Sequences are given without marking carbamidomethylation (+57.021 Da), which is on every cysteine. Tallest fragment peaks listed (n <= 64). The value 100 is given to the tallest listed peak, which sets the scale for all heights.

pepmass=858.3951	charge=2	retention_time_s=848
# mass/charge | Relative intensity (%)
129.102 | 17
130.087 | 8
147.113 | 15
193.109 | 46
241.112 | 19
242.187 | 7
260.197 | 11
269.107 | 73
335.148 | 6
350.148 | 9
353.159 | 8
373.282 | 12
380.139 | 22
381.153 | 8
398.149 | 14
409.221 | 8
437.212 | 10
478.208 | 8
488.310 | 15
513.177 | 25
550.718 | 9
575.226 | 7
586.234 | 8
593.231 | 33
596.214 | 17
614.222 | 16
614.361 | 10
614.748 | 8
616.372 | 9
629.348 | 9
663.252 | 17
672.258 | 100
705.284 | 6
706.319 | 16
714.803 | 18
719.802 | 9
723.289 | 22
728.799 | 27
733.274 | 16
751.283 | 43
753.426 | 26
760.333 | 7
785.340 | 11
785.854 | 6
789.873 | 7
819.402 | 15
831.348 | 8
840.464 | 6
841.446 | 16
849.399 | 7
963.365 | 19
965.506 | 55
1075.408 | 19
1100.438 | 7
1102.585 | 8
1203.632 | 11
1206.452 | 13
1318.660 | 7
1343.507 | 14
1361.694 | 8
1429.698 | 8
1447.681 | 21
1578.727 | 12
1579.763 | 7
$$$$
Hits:
  HMEDTHPDHQDILK | secure, 99%
Theoretical neutral mass: 1714.7733 Da; Matched intensity: 73%; Bond coverage: 12 of 13; Organism: Homo sapiens
Annotated peaks: y1 = 147.113, y2 = 260.197, y3 = 373.282, y4 = 488.310, y5 = 616.372, y6 = 753.426, y8 = 965.506, y12 = 1447.681, y13 = 1578.727, y13^2+ = 789.873, b2 = 269.107, b3 = 398.149, b4 = 513.177, b5 = 614.222, b6 = 751.283, b8 = 963.365, b9^2+ = 550.718, b10^2+ = 614.748, b11 = 1343.507, b11^2+ = 672.258, b12^2+ = 728.799, b13^2+ = 785.340, y1-H2O = 129.102, y1-NH3 = 130.087, y2-H2O = 242.187, b3-H2O = 380.139, b5-H2O = 596.214, b6-H2O = 733.274, b11-H2O^2+ = 663.252, b12-H2O^2+ = 719.802, a2 = 241.112, a6 = 723.289, prec-H2O^2+ = 849.399, internal HPD = 350.148, internal DHQ = 381.153, internal PDHQ = 478.208, internal PDHQD = 593.231, internal PDHQDI = 706.319

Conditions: The sample was taken from Homo sapiens. The sample: clinical group: histologically normal; time: adult; material: monocytes; extract: basic reversed-phase peptide fractionation; method: basic reversed-phase fractionation, LTQ Orbitrap Elite; fraction: 14. Digest: trypsin. Fragmentation used: HCD.